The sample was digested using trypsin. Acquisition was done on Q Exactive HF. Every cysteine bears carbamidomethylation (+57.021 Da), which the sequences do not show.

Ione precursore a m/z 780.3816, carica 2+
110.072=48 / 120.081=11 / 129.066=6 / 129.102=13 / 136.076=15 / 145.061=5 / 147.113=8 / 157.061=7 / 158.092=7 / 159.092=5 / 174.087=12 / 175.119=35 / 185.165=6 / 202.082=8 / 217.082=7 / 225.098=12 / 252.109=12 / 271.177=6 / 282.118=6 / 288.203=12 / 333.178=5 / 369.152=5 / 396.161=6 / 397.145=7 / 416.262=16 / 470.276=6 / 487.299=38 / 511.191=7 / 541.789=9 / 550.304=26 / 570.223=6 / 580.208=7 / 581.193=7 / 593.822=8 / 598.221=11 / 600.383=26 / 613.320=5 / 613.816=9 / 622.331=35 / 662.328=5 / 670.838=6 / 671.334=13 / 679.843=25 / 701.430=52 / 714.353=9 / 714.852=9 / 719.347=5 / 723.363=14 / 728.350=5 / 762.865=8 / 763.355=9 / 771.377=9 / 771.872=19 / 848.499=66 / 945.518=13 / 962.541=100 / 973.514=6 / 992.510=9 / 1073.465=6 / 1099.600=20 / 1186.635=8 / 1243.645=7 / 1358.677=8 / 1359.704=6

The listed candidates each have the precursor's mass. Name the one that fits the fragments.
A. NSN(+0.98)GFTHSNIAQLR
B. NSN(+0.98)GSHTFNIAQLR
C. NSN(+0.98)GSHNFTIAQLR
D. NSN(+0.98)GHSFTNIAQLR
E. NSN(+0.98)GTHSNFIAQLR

C, namely NSN(+0.98)GSHNFTIAQLR.

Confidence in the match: 0.99
Assigned peaks: 175.119 [y1], 288.203 [y2], 416.262 [y3], 487.299 [y4], 600.383 [y5], 701.430 [y6], 848.499 [y7], 962.541 [y8], 1099.600 [y9], 550.304 [y9^2], 1186.635 [y10], 593.822 [y10^2], 1243.645 [y11], 622.331 [y11^2], 1358.677 [y12], 679.843 [y12^2], 723.363 [y13^2], 202.082 [b2], 598.221 [b6], 1073.465 [b10], 158.092 [y1-NH3], 271.177 [y2-NH3], 470.276 [y4-NH3], 945.518 [y8-NH3], 541.789 [y9-NH3^2], 613.320 [y11-H2O^2], 613.816 [y11-NH3^2], 670.838 [y12-H2O^2], 671.334 [y12-NH3^2], 714.353 [y13-H2O^2], 714.852 [y13-NH3^2], 580.208 [b6-H2O], 581.193 [b6-NH3], 174.087 [a2], 570.223 [a6], 771.377 [prec-H2O^2], 771.872 [prec-NH3^2], 145.061 [GS internal], 225.098 [SH internal], 252.109 [HN internal], 282.118 [GSH internal], 396.161 [GSHN internal], 397.145 [N(+0.98)GSH internal], 110.072 [immonium H], 120.081 [immonium F]